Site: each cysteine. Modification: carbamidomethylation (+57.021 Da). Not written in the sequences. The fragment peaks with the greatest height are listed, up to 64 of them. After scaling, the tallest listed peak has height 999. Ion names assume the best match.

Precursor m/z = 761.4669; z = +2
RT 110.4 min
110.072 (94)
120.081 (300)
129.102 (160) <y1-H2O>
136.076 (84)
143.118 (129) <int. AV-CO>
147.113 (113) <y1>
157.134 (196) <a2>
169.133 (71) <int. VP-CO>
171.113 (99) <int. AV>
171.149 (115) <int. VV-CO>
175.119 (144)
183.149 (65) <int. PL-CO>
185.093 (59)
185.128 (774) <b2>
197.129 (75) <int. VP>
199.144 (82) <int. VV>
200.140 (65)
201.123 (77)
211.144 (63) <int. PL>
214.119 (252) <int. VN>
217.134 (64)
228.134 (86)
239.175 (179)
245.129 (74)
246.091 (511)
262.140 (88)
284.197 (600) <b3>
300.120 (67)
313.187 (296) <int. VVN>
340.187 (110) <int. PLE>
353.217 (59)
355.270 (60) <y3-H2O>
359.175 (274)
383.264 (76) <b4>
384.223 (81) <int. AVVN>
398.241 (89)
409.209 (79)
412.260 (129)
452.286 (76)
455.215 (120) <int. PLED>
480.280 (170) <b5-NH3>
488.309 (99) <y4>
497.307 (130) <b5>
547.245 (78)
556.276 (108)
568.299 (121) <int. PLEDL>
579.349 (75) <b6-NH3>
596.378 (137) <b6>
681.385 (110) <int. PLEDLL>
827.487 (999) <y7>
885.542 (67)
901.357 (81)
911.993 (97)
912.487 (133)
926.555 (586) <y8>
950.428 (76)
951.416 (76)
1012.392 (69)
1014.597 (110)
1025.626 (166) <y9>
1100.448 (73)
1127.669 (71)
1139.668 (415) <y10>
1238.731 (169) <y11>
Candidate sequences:
1) LAVVNVVPLEDLLK | 0.99
PTMs: none
Formula: C71H124N16O20
Mass error: +1.0 ppm
Cleavages seen: 8 of 13
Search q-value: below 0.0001
Species: Myxococcus xanthus
Precursor neutral mass: 1520.919 Da
Likely co-fragmented peptide: SPNIFFEDVMAQDDDFFDK [z=3] - 185.093 -> b2, 262.140 -> y2, 409.209 -> y3, 556.276 -> y4, 901.357 -> y7, 950.428 -> b8, 1100.448 -> y9

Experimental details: The sample material stems from Myxococcus xanthus DK 1622. Sample conditions: strain: DK1622 derivative. Proteins were cut into peptides with trypsin. Spectra were acquired on Q Exactive.